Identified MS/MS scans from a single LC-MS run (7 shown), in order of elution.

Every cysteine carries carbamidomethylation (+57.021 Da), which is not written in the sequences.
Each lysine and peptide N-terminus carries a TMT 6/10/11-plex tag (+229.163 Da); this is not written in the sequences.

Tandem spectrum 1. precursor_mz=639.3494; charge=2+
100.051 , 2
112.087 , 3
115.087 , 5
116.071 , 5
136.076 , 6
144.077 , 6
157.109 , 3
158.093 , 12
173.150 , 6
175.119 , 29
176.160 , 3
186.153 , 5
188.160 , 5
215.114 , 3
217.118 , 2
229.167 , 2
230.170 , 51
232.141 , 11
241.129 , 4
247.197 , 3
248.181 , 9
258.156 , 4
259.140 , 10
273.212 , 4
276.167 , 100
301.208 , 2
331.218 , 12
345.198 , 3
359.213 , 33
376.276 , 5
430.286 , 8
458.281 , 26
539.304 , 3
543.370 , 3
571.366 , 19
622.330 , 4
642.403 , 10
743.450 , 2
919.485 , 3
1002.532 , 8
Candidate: EVLATSGDTR, 0.99
Matched peaks:
112.09: immonium R-NH3
157.11: y1-H2O+
158.09: y1-NH3+
175.12: y1+
230.17: whole tag
258.16: y2-H2O+
259.14: y2-NH3+
276.17: y2+
331.22: a1+
359.21: b1+
430.29: a2+
458.28: b2+
543.37: a3+
571.37: b3+
642.40: b4+
743.45: b5+
919.49: y9+
1002.53: b8+

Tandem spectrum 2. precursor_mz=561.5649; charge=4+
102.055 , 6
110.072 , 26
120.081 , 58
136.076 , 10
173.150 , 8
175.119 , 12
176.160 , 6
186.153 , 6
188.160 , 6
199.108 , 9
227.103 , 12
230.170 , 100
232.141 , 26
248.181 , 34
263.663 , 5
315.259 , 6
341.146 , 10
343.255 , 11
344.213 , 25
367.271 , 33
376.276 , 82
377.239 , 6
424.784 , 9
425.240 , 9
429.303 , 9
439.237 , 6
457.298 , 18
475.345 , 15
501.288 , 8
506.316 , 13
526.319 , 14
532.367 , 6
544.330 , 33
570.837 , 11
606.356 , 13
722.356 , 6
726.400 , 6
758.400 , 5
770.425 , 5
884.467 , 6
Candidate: NLSPENFAEYDKK isolated at M+1, 0.99
Matched peaks:
102.06: immonium E
120.08: immonium F
136.08: immonium Y
199.11: int(PE-CO)
227.10: int(PE)
230.17: whole tag
341.15: int(PEN)
344.21: b1+
367.27: y2++
376.28: y1+
424.78: y3++
429.30: a2+
457.30: b2+
506.32: y4++
526.32: b3-H2O+
544.33: b3+
570.84: y5++
606.36: y6++
770.43: b5+
884.47: b6+

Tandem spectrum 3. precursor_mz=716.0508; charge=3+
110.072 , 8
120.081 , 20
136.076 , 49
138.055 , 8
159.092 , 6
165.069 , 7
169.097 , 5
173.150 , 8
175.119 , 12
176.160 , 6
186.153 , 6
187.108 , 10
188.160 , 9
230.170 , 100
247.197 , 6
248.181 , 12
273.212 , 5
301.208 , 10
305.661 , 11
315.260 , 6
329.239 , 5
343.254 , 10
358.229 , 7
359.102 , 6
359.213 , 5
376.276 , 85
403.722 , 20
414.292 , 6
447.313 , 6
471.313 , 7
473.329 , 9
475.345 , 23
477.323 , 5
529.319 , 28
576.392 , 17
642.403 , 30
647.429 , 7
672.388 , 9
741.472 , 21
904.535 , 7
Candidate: ALDLVYAM(ox)CDTATVK isolated at M+1, 0.99
Matched peaks:
136.08: immonium Y
230.17: whole tag
273.21: a1+
301.21: b1+
376.28: y1+
414.29: b2+
475.35: y2+
529.32: b3+
576.39: y3+
642.40: b4+
647.43: y4+
741.47: b5+
904.54: b6+

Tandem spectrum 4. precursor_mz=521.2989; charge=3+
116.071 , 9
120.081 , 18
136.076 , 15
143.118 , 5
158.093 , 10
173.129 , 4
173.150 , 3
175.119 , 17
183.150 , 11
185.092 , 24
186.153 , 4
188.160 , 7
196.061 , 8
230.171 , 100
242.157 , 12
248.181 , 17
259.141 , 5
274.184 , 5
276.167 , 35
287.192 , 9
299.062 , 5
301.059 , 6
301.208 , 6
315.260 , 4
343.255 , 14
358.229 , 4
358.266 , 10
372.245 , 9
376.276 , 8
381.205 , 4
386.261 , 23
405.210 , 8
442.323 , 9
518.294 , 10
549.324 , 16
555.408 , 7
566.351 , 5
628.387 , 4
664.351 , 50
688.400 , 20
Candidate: GVYDPLGLIETR, 0.99
Matched peaks:
136.08: immonium Y
158.09: y1-NH3+
175.12: y1+
230.17: whole tag
259.14: y2-NH3+
276.17: y2+
287.19: b1+
358.27: a2+
386.26: b2+
405.21: y3+
518.29: y4+
549.32: b3+
664.35: b4+
688.40: y6+

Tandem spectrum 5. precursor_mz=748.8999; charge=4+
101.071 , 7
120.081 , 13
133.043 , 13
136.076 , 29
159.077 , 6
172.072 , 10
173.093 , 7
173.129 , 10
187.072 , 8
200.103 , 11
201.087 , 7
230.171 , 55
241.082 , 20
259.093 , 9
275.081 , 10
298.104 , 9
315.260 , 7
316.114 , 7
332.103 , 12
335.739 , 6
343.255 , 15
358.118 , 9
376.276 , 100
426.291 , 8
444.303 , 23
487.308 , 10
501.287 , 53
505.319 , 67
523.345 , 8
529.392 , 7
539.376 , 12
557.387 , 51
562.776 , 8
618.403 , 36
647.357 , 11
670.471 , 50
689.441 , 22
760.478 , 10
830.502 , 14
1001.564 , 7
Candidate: ITILCNGAEEGASIDASTAQAALEK isolated at M+1, 0.90
Matched peaks:
101.07: immonium Q
133.04: immonium C(cam)
159.08: int(AS)
172.07: int(NG)
173.09: int(TA)
187.07: int(EG)
200.10: int(AQ)
201.09: int(AE)
230.17: whole tag
241.08: int(EE-H2O)
259.09: int(EE)
275.08: int(CN)
298.10: int(EEG-H2O)
315.26: a1+
316.11: int(EEG)
332.10: int(CNG)
343.26: b1+
376.28: y1+
426.29: b2-H2O+
444.30: b2+
487.31: y2-H2O+
505.32: y2+
529.39: a3+
539.38: b3-H2O+
557.39: b3+
618.40: y3+
670.47: b4+
689.44: y4+
760.48: y5+
830.50: b5+
1001.56: b7+

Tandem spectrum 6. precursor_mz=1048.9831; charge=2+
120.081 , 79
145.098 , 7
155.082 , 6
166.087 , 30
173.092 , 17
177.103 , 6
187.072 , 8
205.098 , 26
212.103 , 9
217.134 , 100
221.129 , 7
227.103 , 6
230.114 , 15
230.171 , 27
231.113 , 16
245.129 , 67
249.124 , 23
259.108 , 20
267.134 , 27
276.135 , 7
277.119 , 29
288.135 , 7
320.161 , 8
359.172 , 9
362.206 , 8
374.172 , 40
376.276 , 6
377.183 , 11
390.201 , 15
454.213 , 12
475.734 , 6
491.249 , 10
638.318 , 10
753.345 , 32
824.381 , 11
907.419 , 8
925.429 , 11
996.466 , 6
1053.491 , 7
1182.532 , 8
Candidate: CTFDATAGEPFEFGATF, 0.99
Matched peaks:
120.08: immonium F
145.10: int(AT-CO)
155.08: int(AT-H2O)
166.09: y1+
173.09: int(AT)
177.10: int(FG-CO)
187.07: int(DA)
205.10: int(FG)
212.10: int(TAG-H2O)
217.13: int(PF-CO)
227.10: int(EP)
230.11: int(TAG)
230.17: whole tag
245.13: int(PF)
249.12: y2-H2O+
259.11: int(FE-H2O)
267.13: y2+
276.14: int(FGA)
277.12: int(FE)
320.16: y3-H2O+
362.21: a1+
374.17: int(EPF)
377.18: y4-H2O+
390.20: b1+
491.25: b2+
638.32: b3+
753.35: b4+
824.38: b5+
907.42: b6-H2O+
925.43: b6+
996.47: b7+
1053.49: b8+
1182.53: b9+

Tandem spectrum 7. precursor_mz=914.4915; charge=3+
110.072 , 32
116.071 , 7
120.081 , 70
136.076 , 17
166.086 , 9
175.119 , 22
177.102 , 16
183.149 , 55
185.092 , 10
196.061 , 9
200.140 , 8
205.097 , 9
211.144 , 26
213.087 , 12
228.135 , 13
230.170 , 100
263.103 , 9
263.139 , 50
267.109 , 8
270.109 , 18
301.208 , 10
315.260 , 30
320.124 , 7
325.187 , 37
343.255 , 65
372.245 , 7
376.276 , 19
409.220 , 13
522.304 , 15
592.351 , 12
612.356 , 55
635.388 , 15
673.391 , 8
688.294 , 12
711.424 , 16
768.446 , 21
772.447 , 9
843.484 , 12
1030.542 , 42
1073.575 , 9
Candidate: LPGDVGFDPLNLAETEAHLLAYR isolated at M+1, 0.99
Matched peaks:
110.07: immonium H
120.08: immonium F
136.08: immonium Y
175.12: y1+
177.10: int(GF-CO)
183.15: int(PL-CO)
185.09: int(DP-CO)
200.14: int(LN-CO)
205.10: int(GF)
211.14: int(PL)
213.09: int(DP)
228.14: int(LN)
230.17: whole tag
263.10: int(FD)
270.11: int(PGD)
315.26: a1+
320.12: int(GFD)
325.19: int(PLN)
343.26: b1+
409.22: y3+
522.30: y4+
612.36: b4+
635.39: y5+
711.42: b5+
768.45: b6+
772.45: y6+
843.48: y7+
1030.54: b8+
1073.58: y9+

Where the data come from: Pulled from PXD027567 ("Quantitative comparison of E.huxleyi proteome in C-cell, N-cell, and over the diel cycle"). The sample analysed here came from Emiliania huxleyi. Enzyme used for proteolysis: trypsin. Fragmentation was carried out by HCD, with Q Exactive HF as the instrument.